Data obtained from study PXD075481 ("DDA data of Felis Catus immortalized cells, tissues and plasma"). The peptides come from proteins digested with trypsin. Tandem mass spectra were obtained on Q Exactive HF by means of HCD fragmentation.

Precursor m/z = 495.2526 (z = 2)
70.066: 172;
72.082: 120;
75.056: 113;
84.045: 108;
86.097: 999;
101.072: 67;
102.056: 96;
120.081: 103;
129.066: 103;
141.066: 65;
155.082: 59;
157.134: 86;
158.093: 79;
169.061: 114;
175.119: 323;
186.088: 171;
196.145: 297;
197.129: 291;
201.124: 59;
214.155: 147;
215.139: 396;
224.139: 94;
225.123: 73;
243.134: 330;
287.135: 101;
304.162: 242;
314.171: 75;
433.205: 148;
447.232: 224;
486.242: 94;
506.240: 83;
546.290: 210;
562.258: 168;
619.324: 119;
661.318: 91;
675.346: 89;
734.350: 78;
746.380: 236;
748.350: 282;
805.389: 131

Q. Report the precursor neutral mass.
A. Mass (neutral) 988.491 Da, computed as (m/z − 1.00728) × 2.

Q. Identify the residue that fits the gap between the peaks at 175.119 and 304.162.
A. Spacing 129.043 -> glutamate (E), residue mass 129.043.

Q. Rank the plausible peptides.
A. QLSDIEER
Posterior probability: 0.99

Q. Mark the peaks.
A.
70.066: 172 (n/a);
72.082: 120 (n/a);
75.056: 113 (n/a);
84.045: 108 (imm. E-18);
86.097: 999 (imm. L/I);
101.072: 67 (a(1));
102.056: 96 (imm. E);
120.081: 103 (n/a);
129.066: 103 (n/a);
141.066: 65 (n/a);
155.082: 59 (n/a);
157.134: 86 (n/a);
158.093: 79 (y(1)-17);
169.061: 114 (n/a);
175.119: 323 (y(1));
186.088: 171 (n/a);
196.145: 297 (n/a);
197.129: 291 (n/a);
201.124: 59 (internal-LS);
214.155: 147 (a(2));
215.139: 396 (internal-IE-28);
224.139: 94 (b(2)-18);
225.123: 73 (b(2)-17);
243.134: 330 (internal-IE);
287.135: 101 (y(2)-17);
304.162: 242 (y(2));
314.171: 75 (n/a);
433.205: 148 (y(3));
447.232: 224 (n/a);
486.242: 94 (precursor-18(2+));
506.240: 83 (n/a);
546.290: 210 (y(4));
562.258: 168 (n/a);
619.324: 119 (n/a);
661.318: 91 (y(5));
675.346: 89 (n/a);
734.350: 78 (n/a);
746.380: 236 (n/a);
748.350: 282 (y(6));
805.389: 131 (n/a)
Probable co-eluting peptide: GQADLMAER, 2+, precursor 495.74. Ions: b(2) 186.088, y(4) 506.240, y(5) 619.324, y(6) 734.350, y(7) 805.389